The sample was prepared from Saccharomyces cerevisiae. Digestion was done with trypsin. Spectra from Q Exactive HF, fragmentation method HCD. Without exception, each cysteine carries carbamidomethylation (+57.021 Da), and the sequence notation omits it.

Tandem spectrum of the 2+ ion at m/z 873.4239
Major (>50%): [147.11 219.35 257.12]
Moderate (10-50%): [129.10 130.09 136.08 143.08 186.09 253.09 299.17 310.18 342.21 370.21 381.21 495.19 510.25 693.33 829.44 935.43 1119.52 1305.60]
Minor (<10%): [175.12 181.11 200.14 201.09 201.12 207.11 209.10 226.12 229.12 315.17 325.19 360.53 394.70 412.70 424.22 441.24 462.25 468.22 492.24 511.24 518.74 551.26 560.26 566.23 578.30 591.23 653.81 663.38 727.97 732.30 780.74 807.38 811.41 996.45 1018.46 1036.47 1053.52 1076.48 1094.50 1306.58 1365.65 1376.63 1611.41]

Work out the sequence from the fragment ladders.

Precursor m/z 873.4239, charge 2+, neutral mass 1744.833 Da.

y ladder as read from the C-terminus, with water plus a proton (19.018) as the base:
y1 147.11: +128.09 = K
y2 310.18: +163.07 = Y
y3 381.21: +71.03 = A
y4 510.25: +129.04 = E
y? 811.41: +301.16 = unidentified residues
y? 1053.52: +242.11 = a gap consistent with E + L/I, or N + Q
y? 1305.60: +252.08 = a gap consistent with D + H
y? 1376.63: +71.03 = A
From the last y ion to the whole peptide (MH+): 369.21 = unidentified residues

Beginning at a proton (1.007), read the b ions from the N-terminus:
b2 143.08: +142.07 = possibly A + A
b3 257.12: +114.04 = N
b4 370.21: +113.09 = L/I
b5 441.24: +71.03 = A
b6 578.30: +137.06 = H
b7 693.33: +115.03 = D
b8 807.38: +114.05 = N
b9 935.43: +128.05 = Q
b10 1036.47: +101.04 = T
b? 1365.65: +329.18 = unidentified residues
Difference between MH+ less water and the last b ion: 362.18 = unidentified residues

Given the precursor mass, the b ion at 1036.47 and the y ion at 510.25 break bonds that are 200.13 apart: a gap consistent with L/I + S, or T + V

Combined: {142.07}NLAHDNQT{200.13}EAYK. These steps give only the mass of each gap. Read L as L or I.

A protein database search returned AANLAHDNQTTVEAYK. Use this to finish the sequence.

AA weighs 142.074, for the gap of 142.07.
TV weighs 200.116, for the gap of 200.13.
The peptide's calculated mass is 1744.838 Da.

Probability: 99%
Peaks accounted for: b3 257.12; y1 147.11; immonium Y 136.08; y2 310.18; y1-H2O 129.10; y1-NH3 130.09; y3 381.21; b2 143.08; y4 510.25; b4 370.21; y11 1305.60; b9 935.43; a4 342.21; b7 693.33; HD internal 253.09; b11-H2O 1119.52; AN internal 186.09; ANL internal 299.17; HDNQ internal 495.19; b11-H2O++ 560.26; y7 811.41; b6 578.30; b10-H2O 1018.46; y9 1053.52; b10 1036.47; b8 807.38; AH internal 209.10; AH-CO internal 181.11; b5 441.24; TV internal 201.12; b13 1365.65; VE internal 229.12; b9++ 468.22; b10++ 518.74; EA internal 201.09; y12 1376.63; y4-H2O 492.24; b5-NH3 424.22